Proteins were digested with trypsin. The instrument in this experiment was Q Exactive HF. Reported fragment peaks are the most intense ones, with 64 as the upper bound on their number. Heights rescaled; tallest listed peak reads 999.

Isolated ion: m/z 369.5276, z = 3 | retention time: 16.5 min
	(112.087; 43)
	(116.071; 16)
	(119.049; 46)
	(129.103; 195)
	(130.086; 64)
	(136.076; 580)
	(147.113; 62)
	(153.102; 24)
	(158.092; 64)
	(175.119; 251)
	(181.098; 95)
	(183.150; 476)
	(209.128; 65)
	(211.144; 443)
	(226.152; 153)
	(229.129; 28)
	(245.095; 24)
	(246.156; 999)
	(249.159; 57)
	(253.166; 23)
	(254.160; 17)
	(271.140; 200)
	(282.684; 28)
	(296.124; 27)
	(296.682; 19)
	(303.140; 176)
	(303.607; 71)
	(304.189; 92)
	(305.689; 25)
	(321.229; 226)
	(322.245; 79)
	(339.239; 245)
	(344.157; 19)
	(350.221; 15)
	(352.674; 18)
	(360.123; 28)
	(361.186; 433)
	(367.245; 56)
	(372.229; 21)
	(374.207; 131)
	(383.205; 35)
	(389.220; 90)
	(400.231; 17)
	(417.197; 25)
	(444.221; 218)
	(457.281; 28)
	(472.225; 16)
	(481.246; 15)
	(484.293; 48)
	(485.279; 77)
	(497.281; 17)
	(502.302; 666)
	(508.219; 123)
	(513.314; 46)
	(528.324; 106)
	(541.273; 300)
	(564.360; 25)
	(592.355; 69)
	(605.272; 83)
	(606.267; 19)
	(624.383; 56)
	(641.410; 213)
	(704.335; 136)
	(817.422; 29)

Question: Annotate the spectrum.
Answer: 175.119 [y(1)+ +R], 246.156 [y(2)+ +A], 361.186 [y(3)+ +D], 181.098 [y(3)++], 508.219 [y(4)+ +M(ox)], 605.272 [y(5)+ +P], 303.140 [y(5)++], 339.239 [b(3)+ +KPL], 502.302 [b(4)+ +Y], 158.092 [y(1)-NH3+], 229.129 [y(2)-NH3+], 344.157 [y(3)-NH3+], 444.221 [y(4)-CH4SO+], 541.273 [y(5)-CH4SO+], 271.140 [y(5)-CH4SO++], 704.335 [y(6)-CH4SO+], 817.422 [y(7)-CH4SO+], 209.128 [b(2)-NH3+], 321.229 [b(3)-H2O+], 484.293 [b(4)-H2O+], 485.279 [b(4)-NH3+], 183.150 [PL-CO internal], 211.144 [PL internal], 245.095 [PM(ox) internal], 360.123 [PM(ox)D internal], 374.207 [PLY internal], 112.087 [immonium R-NH3], 136.076 [immonium Y]

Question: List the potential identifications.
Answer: {"KPLYPM(ox)DAR": "almost certain"}

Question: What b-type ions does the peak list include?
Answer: b3 and b4.

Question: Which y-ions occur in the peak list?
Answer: y1, y2, y3, y4 and y5.